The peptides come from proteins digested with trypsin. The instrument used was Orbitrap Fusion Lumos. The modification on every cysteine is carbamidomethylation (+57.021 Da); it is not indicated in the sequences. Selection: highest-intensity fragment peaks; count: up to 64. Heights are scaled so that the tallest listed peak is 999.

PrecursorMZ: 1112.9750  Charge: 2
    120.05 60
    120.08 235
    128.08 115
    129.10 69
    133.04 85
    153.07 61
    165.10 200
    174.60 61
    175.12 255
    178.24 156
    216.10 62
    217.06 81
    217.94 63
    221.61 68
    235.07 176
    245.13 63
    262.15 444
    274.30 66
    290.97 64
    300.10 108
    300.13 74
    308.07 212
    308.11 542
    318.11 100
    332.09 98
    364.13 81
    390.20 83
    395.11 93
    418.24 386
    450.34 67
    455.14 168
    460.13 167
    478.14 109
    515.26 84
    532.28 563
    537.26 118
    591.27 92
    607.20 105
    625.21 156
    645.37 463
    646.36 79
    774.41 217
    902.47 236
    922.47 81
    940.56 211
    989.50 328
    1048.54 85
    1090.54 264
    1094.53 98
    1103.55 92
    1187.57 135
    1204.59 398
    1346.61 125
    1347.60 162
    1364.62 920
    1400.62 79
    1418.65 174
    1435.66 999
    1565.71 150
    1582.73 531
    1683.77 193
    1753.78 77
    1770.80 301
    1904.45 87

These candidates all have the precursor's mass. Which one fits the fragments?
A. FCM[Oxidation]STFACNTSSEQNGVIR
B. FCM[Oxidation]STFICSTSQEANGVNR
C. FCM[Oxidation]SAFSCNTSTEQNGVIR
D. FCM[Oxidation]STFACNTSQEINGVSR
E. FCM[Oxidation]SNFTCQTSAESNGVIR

FCM[Oxidation]STFACNTSQEINGVSR, option D. b and y ions matched in the spectrum: 12 for A, 7 for B, 5 for C, 17 for D and 7 for E.

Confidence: 0.99
Explained peaks:
120.08  Imm-F
133.04  Imm-C(cam)
175.12  y1
216.10  int. NT
217.06  int. M[Oxidation]S-18
235.07  int. M[Oxidation]S
245.13  y2-17
262.15  y2
308.07  int. CM[Oxidation]
308.11  b2
395.11  int. CM[Oxidation]S
418.24  y4
455.14  b3
515.26  y5-17
532.28  y5
537.26  y10-17^2
625.21  b5-18
645.37  y6
774.41  y7
902.47  y8
989.50  y9
1090.54  y10
1187.57  y11-17
1204.59  y11
1346.61  y12-18
1347.60  y12-17
1364.62  y12
1435.66  y13
1565.71  y14-17
1582.73  y14
1683.77  y15
1753.78  y16-17
1770.80  y16